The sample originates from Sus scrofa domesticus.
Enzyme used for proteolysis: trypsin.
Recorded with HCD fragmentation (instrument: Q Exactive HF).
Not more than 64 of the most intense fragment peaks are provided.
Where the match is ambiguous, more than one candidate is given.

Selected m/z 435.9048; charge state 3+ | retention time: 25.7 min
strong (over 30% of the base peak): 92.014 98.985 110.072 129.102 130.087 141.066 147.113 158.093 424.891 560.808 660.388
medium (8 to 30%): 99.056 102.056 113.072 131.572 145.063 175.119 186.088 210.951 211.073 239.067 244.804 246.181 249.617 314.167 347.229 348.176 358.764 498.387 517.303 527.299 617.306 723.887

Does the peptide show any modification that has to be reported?
No.

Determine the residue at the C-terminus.
Lysine, written K.

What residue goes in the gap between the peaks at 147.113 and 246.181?
The peaks are 99.068 apart, matching valine (V) with residue mass 99.068.

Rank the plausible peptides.
NASGSTKAEITVK (confidence 0.99)

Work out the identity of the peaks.
147.11 = y1, 246.18 = y2, 347.23 = y3, 660.39 = y6, 517.30 = y10(2+), 560.81 = y11(2+), 186.09 = b2, 129.10 = y1-H2O, 130.09 = y1-NH3, 158.09 = a2, 102.06 = imm. E